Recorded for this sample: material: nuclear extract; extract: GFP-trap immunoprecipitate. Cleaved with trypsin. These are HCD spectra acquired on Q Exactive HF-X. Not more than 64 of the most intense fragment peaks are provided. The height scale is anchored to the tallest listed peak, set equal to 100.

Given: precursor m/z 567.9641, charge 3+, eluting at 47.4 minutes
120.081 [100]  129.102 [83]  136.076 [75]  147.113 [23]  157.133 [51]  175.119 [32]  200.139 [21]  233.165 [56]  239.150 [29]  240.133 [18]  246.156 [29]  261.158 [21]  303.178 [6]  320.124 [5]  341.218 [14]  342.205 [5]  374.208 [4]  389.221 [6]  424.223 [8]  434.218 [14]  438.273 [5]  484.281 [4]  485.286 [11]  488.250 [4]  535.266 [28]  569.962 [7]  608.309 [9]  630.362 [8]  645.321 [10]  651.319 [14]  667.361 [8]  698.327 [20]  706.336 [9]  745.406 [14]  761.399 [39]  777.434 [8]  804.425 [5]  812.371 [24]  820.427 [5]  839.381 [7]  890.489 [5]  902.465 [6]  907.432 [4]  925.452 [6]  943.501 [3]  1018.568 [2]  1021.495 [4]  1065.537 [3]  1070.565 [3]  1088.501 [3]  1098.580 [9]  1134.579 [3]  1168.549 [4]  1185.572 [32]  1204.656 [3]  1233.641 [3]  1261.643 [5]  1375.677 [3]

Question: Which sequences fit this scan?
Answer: {"FIQKPYINYTMQR": "high"}

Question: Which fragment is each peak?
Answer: 120.081 -> Imm-F; 136.076 -> Imm-Y; 175.119 -> y1; 233.165 -> a2; 261.158 -> b2; 303.178 -> y2; 374.208 -> int(PYI); 389.221 -> b3; 434.218 -> y3; 488.250 -> int(PYIN); 535.266 -> y4; 698.327 -> y5; 777.434 -> b6; 812.371 -> y6; 925.452 -> y7; 1168.549 -> y9-NH3; 1185.572 -> y9